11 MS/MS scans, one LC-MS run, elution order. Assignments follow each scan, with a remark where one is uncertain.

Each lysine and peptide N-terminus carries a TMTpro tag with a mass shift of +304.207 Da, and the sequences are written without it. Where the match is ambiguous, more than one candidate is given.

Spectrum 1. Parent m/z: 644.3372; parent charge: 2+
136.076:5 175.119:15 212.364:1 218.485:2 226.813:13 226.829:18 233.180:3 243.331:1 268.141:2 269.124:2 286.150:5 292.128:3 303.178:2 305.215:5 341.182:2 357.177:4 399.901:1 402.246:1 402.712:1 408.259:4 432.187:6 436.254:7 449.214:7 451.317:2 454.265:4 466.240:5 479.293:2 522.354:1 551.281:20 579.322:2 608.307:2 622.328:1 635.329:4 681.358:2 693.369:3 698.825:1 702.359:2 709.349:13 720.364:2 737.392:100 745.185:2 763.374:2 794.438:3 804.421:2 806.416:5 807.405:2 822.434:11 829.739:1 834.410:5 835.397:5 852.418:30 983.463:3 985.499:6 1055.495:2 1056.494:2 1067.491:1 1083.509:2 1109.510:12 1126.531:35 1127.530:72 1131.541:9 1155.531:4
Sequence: MN[Deamidated]GTIYQR
Assignment confidence: confident, 99%
Cleavages seen: 7 of 7
Matched peaks: Imm-Y 136.076, y1 175.119, y2-NH3 286.150, int YQ 292.128, y2 303.178, intact tag 305.215, a1 408.259, b1 436.254, y3-NH3 449.214, y3 466.240, b2 551.281, y4 579.322, b3 608.307, precursor-H2O 2+ 635.329, a4 681.358, b4 709.349, y6-NH3 720.364, y6 737.392, a5 794.438, b5-H2O 804.421, b5 822.434, y7-H2O 834.410, y7-NH3 835.397, y7 852.418, b6 985.499

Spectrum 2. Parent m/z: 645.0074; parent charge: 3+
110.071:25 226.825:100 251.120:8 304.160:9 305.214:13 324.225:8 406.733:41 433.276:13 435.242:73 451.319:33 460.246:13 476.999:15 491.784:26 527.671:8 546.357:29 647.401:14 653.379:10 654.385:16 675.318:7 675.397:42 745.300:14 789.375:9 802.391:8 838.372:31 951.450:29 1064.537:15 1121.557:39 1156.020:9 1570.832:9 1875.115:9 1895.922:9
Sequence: AGIEHGLLYNQEQ[Deamidated]R
Assignment confidence: likely, 80%
Next best: AGIEHGLLYNQ[Deamidated]EQR (unlikely, 10%); AGIEHGLLYN[Deamidated]QEQR (unlikely, 10%)
Matched peaks, taking the likeliest candidate: Imm-H 110.071, y2 304.160, intact tag 305.214, b5 2+ 406.733, b2 433.276, b6 2+ 435.242, b7 2+ 491.784, b3 546.357, a4 647.401, b4 675.397, y6 838.372, y7 951.450, y8 1064.537, y9 1121.557

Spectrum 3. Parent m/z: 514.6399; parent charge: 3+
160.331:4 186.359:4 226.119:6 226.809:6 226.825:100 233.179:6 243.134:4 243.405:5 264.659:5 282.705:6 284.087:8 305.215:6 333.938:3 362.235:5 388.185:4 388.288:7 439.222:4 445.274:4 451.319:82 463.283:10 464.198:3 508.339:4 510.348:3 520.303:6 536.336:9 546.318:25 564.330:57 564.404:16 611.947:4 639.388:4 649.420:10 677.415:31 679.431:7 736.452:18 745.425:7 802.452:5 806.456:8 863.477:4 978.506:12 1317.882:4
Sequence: GTTLQ[Deamidated]GDLK
Assignment confidence: confident, 99%
Cleavages seen: 8 of 8
Matched peaks: int LQ[Deamidated] 243.134, y2 2+ 282.705, intact tag 305.215, b1 362.235, b2-H2O 445.274, y1 451.319, b2 463.283, a3 536.336, b3-H2O 546.318, b3 564.330, y2 564.404, a4 649.420, b4 677.415, y3 679.431, y4 736.452, b5 806.456, b6 863.477, b7 978.506

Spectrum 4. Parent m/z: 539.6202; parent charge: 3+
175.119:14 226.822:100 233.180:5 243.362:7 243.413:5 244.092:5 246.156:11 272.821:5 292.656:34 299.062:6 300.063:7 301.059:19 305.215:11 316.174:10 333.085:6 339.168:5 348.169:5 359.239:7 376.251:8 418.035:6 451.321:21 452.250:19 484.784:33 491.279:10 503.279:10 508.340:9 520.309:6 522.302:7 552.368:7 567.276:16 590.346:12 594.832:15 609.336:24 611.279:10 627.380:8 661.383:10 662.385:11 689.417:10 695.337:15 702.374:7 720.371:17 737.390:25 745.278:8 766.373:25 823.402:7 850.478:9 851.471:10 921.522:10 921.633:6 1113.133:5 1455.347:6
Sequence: M[Oxidation]DQALQSYLAR via the M+1 peak
Assignment confidence: confident, 99%
Cleavages seen: 10 of 10
Matched peaks: y1 175.119, y2 246.156, intact tag 305.215, y3 359.239, b1 452.250, b2-CH4SO 503.279, y4 522.302, b2 567.276, y5 609.336, b3 695.337, b4-CH4SO 702.374, y6-NH3 720.371, y6 737.390, b4 766.373, y7 850.478, y8 921.522

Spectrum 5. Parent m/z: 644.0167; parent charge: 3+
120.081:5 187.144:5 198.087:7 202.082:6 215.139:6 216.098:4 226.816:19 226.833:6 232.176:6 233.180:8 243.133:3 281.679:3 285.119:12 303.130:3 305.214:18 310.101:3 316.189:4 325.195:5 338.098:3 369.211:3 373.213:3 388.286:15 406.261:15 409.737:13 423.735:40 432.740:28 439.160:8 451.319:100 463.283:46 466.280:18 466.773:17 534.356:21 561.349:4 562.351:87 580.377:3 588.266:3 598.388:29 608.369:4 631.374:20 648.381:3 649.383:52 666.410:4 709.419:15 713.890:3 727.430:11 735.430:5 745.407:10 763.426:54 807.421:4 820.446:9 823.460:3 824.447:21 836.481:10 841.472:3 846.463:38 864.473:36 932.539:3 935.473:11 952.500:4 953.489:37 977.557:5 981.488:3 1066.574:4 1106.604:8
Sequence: TGVSNTLEN[Ammonia-loss]EFK
Assignment confidence: likely, 75%
Next best: something unlisted (unlikely, 25%)
Matched peaks: Imm-F 120.081, int TL-CO 187.144, int NT-H2O 198.087, int SN 202.082, int TL 215.139, int NT 216.098, int LE 243.133, int SNT-H2O 285.119, int SNT 303.130, intact tag 305.214, b1 406.261, y1 451.319, b2 463.283, a3 534.356, b3 562.351, y2-H2O 580.377, y2 598.388, b4-H2O 631.374, b4 649.383, y3-H2O 709.419, y3 727.430, a5 735.430, b5 763.426, y4-NH3 807.421, y4 824.447, a6 836.481, b6-H2O 846.463, b6 864.473, y5-H2O 935.473, y5 953.489, b7 977.557, y6 1066.574, b8 1106.604

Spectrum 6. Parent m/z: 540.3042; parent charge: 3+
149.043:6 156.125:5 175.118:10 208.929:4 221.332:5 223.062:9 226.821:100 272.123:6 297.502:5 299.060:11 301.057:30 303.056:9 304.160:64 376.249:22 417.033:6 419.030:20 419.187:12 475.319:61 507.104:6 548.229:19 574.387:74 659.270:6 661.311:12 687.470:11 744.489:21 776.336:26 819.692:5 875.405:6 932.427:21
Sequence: AVVLGVDIEN[Deamidated]ER
Assignment confidence: confident, 99%
Cleavages seen: 11 of 11
Matched peaks: y1 175.118, int GVD 272.123, y2 304.160, b1 376.249, y3 419.187, b2 475.319, y4 548.229, b3 574.387, y5 661.311, b4 687.470, b5 744.489, y6 776.336, y7 875.405, y8 932.427

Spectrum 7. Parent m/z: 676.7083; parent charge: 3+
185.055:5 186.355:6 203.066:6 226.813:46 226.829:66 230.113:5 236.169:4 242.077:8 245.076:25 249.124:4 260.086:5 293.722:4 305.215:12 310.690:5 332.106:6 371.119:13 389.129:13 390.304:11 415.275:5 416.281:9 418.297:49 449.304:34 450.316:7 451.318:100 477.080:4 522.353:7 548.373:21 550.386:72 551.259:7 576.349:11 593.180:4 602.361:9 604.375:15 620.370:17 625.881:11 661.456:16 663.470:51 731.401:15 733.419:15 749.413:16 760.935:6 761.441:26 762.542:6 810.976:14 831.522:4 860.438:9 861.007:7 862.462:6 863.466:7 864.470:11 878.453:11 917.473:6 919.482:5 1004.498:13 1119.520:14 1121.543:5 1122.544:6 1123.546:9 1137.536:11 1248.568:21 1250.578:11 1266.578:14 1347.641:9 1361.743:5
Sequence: IW[Oxidation]EEGSDEVLVK
Assignment confidence: likely, 65%
Next best: something unlisted (unlikely, 35%)
Matched peaks: int SD-H2O 185.055, int SD 203.066, int GSD-H2O 242.077, int DE 245.076, int GSD 260.086, intact tag 305.215, int SDE 332.106, int EGSD 389.129, a1 390.304, b1 418.297, y1 451.318, y2 550.386, b2-H2O 602.361, b2 620.370, y3 663.470, b3-H2O 731.401, b3 749.413, y4 762.542, b4-H2O 860.438, b4 878.453, b5-H2O 917.473, b6-H2O 1004.498, b7-H2O 1119.520, b7 1137.536, b8-H2O 1248.568, b8 1266.578, b9-H2O 1347.641

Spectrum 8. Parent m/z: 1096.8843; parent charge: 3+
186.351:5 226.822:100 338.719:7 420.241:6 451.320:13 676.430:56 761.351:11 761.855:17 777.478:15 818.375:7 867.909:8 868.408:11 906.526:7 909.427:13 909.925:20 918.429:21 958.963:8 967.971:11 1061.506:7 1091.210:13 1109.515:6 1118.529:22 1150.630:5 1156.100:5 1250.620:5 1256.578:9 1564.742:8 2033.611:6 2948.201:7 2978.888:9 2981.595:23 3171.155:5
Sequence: DQMPVRDMEDNVTVWNFETPQK via the M+1 peak
Assignment confidence: likely, 80%
Next best: DQMPVRDMEDNVTVWN[Deamidated]FETPQK (unlikely, 10%)
Matched peaks, taking the likeliest candidate: y3 2+ 338.719, b1 420.241, y1 451.320, y3 676.430, b10 2+ 761.351, b10 2+ 13C 761.855, y4 777.478, b11 2+ 818.375, b12 2+ 867.909, b12 2+ 13C 868.408, y5 906.526, b13-H2O 2+ 909.427, b13-NH3 2+ 909.925, b13 2+ 918.429, b14-H2O 2+ 958.963, b14 2+ 967.971, b16-NH3 2+ 1109.515

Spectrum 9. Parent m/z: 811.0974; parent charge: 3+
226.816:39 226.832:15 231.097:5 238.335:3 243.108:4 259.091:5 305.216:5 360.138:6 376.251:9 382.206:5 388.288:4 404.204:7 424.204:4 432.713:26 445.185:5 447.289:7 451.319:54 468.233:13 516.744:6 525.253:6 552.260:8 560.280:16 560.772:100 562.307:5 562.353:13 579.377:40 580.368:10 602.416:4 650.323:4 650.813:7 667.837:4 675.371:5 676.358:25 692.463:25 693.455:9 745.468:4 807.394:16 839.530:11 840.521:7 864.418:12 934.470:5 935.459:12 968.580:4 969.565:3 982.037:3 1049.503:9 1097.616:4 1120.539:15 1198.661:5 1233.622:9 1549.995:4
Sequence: AAN[Deamidated]NMGANALTEEFLQK
Assignment confidence: likely, 80%
Next best: AANN[Deamidated]MGANALTEEFLQK (unlikely, 15%)
Matched peaks, taking the likeliest candidate: int TE 231.097, int GAN 243.108, int EE 259.091, intact tag 305.216, int TEE 360.138, b1 376.251, b2 447.289, y1 451.319, b3 562.307, y2-NH3 562.353, y2 579.377, b4 676.358, y3 692.463, b5 807.394, y4 839.530, b6 864.418, b7 935.459, y5 968.580, b8 1049.503, y6 1097.616, b9 1120.539, y7 1198.661, b10 1233.622

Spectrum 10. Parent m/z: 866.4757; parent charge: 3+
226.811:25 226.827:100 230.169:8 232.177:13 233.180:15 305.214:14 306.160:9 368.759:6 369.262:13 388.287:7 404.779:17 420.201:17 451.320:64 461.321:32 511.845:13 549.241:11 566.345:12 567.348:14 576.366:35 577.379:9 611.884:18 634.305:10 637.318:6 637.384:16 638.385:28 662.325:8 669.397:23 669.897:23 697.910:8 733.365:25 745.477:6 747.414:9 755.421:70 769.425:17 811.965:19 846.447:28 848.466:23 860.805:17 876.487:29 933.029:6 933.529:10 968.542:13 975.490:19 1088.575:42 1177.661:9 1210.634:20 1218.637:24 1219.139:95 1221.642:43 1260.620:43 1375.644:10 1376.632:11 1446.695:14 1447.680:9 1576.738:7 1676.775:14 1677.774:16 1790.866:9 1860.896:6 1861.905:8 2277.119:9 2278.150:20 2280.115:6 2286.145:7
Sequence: KALTEAN[Deamidated]GDIELAIENMR
Assignment confidence: confident, 99%
Cleavages seen: 16 of 17
Matched peaks: intact tag 305.214, y2 306.160, b1 2+ 369.262, b2 2+ 404.779, y3 420.201, b3 2+ 461.321, b4 2+ 511.845, y4 549.241, b5 2+ 576.366, b6 2+ 611.884, y5 662.325, b7 2+ 669.397, b7 2+ 13C 669.897, b8 2+ 697.910, y6 733.365, b9 2+ 755.421, b10 2+ 811.965, y7 846.447, b11 2+ 876.487, b12 2+ 933.029, b12 2+ 13C 933.529, b13 2+ 968.542, y8 975.490, y9 1088.575, y11 1260.620, y12 1375.644, y13 1446.695, y15 1676.775, y15 13C 1677.774, y17 1860.896, y17 13C 1861.905

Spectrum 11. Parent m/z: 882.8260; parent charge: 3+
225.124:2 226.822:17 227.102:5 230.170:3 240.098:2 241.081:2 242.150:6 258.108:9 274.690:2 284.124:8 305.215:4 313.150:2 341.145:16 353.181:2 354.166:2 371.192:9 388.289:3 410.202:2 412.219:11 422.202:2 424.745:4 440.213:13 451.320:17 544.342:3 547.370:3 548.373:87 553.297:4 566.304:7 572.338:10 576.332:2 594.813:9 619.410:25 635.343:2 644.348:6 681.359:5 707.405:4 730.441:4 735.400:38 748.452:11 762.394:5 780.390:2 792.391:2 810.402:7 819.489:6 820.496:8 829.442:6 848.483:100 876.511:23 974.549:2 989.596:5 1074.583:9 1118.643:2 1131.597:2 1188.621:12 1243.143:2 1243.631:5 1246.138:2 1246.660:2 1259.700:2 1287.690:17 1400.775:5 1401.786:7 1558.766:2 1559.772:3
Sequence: D[Dehydrated]GIYLPEGGVIQEIGAEAPK
Assignment confidence: probable, 85%
Next best: something unlisted (unlikely, 15%)
Cleavages seen: 16 of 19
Matched peaks: int PE 227.102, int QE-H2O 240.098, int IQ 242.150, int QE 258.108, y2 2+ 274.690, int PEG 284.124, intact tag 305.215, int PEGG 341.145, int IQE-H2O 353.181, int IQE 371.192, int PEGGV 440.213, y1 451.320, a3 544.342, y2 548.373, int PEGGVI 553.297, b3 572.338, y3 619.410, a4 707.405, y4-H2O 730.441, b4 735.400, y4 748.452, y5 819.489, b5 848.483, y6 876.511, y7 989.596, b7 1074.583, y8 1118.643, b8 1131.597, b9 1188.621, a10 1259.700, b10 1287.690, b11 1400.775, b11 13C 1401.786

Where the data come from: Proteolysis: trypsin. Which instrument? Orbitrap Fusion Lumos.